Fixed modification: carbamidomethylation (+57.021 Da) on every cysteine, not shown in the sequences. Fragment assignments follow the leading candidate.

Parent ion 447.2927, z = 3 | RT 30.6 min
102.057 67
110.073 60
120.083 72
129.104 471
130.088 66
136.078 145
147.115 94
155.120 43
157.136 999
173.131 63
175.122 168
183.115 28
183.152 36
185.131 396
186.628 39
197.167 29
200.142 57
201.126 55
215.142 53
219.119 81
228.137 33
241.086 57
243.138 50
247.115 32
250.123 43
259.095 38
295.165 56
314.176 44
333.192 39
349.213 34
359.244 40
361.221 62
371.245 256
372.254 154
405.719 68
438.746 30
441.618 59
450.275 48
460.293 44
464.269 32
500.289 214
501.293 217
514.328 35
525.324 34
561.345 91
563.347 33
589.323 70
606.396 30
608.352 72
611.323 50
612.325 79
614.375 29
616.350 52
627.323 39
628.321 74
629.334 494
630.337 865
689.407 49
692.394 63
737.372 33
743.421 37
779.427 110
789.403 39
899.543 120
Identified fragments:
ion	m/z
y1	175.122
y3	359.244
y4	460.293
y5	561.345
y6	689.407
y8	899.543
y8++	450.275
y9++	514.328
precursor-NH3+++	441.618
Leading candidate: KLAKPLQTTIAR
Estimated probability: 0.90
Chemical formula: C60H110N18O16
Monoisotopic mass: 1338.8347 Da
Mass error: +16.1 ppm
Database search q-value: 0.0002
Organism: Brochothrix thermosphacta
Precursor neutral mass: 1338.856 Da
Order not shown by the fragments: K1-A3, P5-L6, I10-A11

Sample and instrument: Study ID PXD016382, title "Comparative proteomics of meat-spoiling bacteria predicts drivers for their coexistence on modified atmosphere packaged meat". Recorded for this sample: material: bacterial cells; medium: meat simulation medium; time: exponential growth phase. Peptides were produced with trypsin as the protease. Mass spectrometer Q Exactive HF-X, fragmentation HCD.